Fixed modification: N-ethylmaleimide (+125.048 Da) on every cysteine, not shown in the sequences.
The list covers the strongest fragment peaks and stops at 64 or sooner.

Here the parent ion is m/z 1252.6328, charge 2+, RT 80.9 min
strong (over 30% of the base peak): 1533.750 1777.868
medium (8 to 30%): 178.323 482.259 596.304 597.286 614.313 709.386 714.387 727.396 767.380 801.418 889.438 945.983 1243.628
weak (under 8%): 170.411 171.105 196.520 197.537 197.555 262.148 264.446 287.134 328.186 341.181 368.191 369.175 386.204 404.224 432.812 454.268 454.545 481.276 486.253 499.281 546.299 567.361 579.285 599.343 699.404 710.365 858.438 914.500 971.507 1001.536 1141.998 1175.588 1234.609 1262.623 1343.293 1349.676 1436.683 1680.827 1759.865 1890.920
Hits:
1) QGTVLDIPFPSSSSSSLSPAAAAASR	99%
Modified residues: none
Matched intensity: 86%
Observed mass: 2503.251 Da
Order not fixed by the main ion series: Q1-T3, P19-A20, S25-R26
Assignments:
262.148	y2
287.134	b3
328.186	int. VLD
368.191	b4-H2O
369.175	b4-NH3
386.204	b4
404.224	y4
481.276	b5-H2O
482.259	b5-NH3
499.281	b5
546.299	y6
596.304	b6-H2O
597.286	b6-NH3
614.313	b6
699.404	a7
709.386	b7-H2O
710.365	b7-NH3
714.387	y8
727.396	b7
767.380	y17++
801.418	y9
889.438	y19++
914.500	y10
945.983	y20++
971.507	b9
1001.536	y11
1175.588	y13
1243.628	p-H2O++
1262.623	y14
1349.676	y15
1436.683	y16
1533.750	y17
1680.827	y18
1759.865	y19-H2O
1777.868	y19
1890.920	y20

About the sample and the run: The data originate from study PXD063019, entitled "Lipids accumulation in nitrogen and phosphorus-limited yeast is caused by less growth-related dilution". Species listed for the study: Yarrowia lipolytica and Rhodotorula toruloides. Sample details: strain: IFO0880; material: cells; method: label-free data-dependent acquisition, Orbitrap Fusion Lumos. The protease here was trypsin. Tandem mass spectra were obtained by HCD.